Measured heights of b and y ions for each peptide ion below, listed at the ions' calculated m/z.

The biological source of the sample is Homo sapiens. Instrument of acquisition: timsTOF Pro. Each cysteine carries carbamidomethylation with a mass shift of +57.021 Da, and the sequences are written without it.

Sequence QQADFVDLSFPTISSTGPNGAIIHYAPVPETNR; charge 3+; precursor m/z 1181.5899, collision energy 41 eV
328.162 , 100 b3; 390.210 , 93 y3; 590.257 , 57 b5; 689.325 , 52 b6; 917.436 , 29 b8; 1004.468 , 29 b9; 1046.526 , 42 y9; 1183.585 , 89 y10; 1196.616 , 64 y23++; 1270.151 , 52 y24++;
1313.667 , 72 y25++; 1370.209 , 46 y26++; 1409.754 , 38 y12; 1427.722 , 39 y27++

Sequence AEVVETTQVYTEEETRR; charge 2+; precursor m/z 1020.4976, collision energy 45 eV
300.155 , 54 b3; 399.224 , 100 b4; 629.314 , 60 b6; 858.420 , 67 b8; 1083.506 , 35 y8; 1182.575 , 59 y9

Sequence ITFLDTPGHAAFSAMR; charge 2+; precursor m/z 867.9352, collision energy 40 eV
464.229 , 96 y4; 590.318 , 75 b5; 611.297 , 94 y5; 682.334 , 98 y6; 691.366 , 55 b6; 753.371 , 100 y7; 1044.504 , 77 y10; 1145.552 , 85 y11; 1260.579 , 80 y12

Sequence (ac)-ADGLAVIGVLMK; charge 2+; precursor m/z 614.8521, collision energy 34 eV
229.082 , 90 b2; 286.103 , 100 b3; 391.237 , 75 y3; 399.187 , 97 b4; 470.225 , 61 b5; 547.327 , 87 y5; 569.293 , 55 b6; 660.411 , 25 y6; 759.480 , 100 y7; 830.517 , 75 y8;
1000.622 , 65 y10

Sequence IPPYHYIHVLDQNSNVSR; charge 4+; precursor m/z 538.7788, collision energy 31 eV
262.151 , 58 y2; 361.219 , 99 y3; 442.737 , 41 b7++; 475.262 , 63 y4; 511.266 , 63 b8++; 560.801 , 75 b9++; 562.294 , 20 y5; 617.343 , 51 b10++; 634.821 , 76 y11++; 674.856 , 24 b11++;
676.337 , 59 y6; 691.363 , 95 y12++; 738.885 , 44 b12++; 771.382 , 82 b6; 772.894 , 59 y13++; 804.396 , 45 y7; 841.424 , 100 y14++; 884.466 , 48 b7; 919.423 , 54 y8; 922.956 , 19 y15++;
971.482 , 29 y16++; 1021.525 , 26 b8; 1032.507 , 48 y9; 1120.594 , 58 b9; 1131.575 , 29 y10; 1268.634 , 33 y11

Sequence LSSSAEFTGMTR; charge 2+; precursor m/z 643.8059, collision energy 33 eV
201.123 , 55 b2; 446.225 , 54 b5; 464.229 , 71 y4; 565.276 , 53 y5; 575.267 , 33 b6; 712.345 , 100 y6; 823.383 , 24 b8; 841.387 , 30 y7; 912.424 , 45 y8; 999.456 , 69 y9;
1086.488 , 57 y10; 1173.521 , 48 y11

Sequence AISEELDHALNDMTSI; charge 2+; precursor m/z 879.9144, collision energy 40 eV
219.134 , 66 y2; 320.182 , 100 y3; 451.222 , 55 y4; 530.246 , 36 b5; 643.330 , 31 b6; 758.357 , 34 b7; 793.376 , 17 y7; 895.416 , 42 b8; 966.453 , 18 b9; 1079.537 , 28 b10;
1116.499 , 20 y10; 1193.580 , 31 b11; 1229.583 , 14 y11; 1308.607 , 8 b12; 1439.647 , 18 b13; 1540.695 , 12 b14; 1574.700 , 23 y14

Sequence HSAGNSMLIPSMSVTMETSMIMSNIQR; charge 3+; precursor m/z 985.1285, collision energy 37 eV
530.305 , 68 y4; 617.337 , 35 y5; 655.316 , 58 y11++; 720.836 , 86 y12++; 748.377 , 50 y6; 757.361 , 89 b15++; 861.461 , 53 y7; 911.440 , 65 b9; 973.446 , 84 y17++; 992.502 , 31 y8;
1021.973 , 27 y18++; 1095.525 , 60 b11; 1103.504 , 50 b21++; 1226.566 , 100 b12; 1309.624 , 55 y11; 1644.754 , 31 b16

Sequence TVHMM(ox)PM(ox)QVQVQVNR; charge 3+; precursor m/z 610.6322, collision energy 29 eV
308.633 , 51 b5++; 338.182 , 40 b3; 357.159 , 70 b6++; 430.677 , 45 b7++; 469.223 , 9 b4; 494.706 , 100 b8++; 516.289 , 58 y4; 544.240 , 55 b9++; 607.819 , 42 y10++; 615.357 , 21 y5;
616.258 , 31 b5; 743.416 , 39 y6; 842.484 , 44 y7; 860.346 , 47 b7; 970.543 , 17 y8; 988.405 , 23 b8; 1087.473 , 11 b9

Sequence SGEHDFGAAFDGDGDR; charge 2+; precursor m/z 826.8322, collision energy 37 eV
274.103 , 42 b3; 347.167 , 56 y3; 411.162 , 100 b4; 462.194 , 34 y4; 519.216 , 77 y5; 526.189 , 37 b5; 673.258 , 13 b6; 730.279 , 24 b7; 781.311 , 31 y7; 801.316 , 35 b8;
852.348 , 27 y8; 872.353 , 25 b9; 980.407 , 48 y10; 1019.422 , 19 b10; 1127.475 , 19 y11; 1242.502 , 26 y12; 1363.519 , 23 b14